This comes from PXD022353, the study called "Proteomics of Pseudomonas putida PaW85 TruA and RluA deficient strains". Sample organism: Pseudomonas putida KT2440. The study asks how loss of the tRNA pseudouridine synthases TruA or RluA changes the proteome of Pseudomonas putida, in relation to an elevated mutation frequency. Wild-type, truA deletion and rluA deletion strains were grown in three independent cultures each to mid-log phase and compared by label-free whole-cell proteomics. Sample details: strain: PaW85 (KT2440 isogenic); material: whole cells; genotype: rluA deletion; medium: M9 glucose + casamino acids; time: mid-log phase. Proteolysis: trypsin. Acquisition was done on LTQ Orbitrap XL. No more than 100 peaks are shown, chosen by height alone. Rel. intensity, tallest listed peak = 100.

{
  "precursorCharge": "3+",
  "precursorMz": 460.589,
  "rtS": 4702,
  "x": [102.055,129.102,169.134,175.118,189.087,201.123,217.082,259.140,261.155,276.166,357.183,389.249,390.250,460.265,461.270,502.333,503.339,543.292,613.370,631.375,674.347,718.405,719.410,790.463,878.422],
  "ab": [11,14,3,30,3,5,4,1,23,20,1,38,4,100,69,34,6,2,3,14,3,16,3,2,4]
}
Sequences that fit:
- KVMTTTSELITR - secure
Mods: none
Elemental formula: C58H106N16O20S
Matched intensity: 47%
Bond coverage: 6 of 11
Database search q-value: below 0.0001
Precursor neutral mass: 1378.745 Da
Stretches of unproven order: K1-T6
Explained peaks:
175.118  y1
276.166  y2
389.249  y3
502.333  y4
631.375  y5
718.405  y6
878.422  b8
259.140  y2-NH3
613.370  y5-H2O
543.292  b5-H2O
189.087  int. TS
217.082  int. SE
102.055  imm. E
390.250  y3 iso1
503.339  y4 iso1
719.410  y6 iso1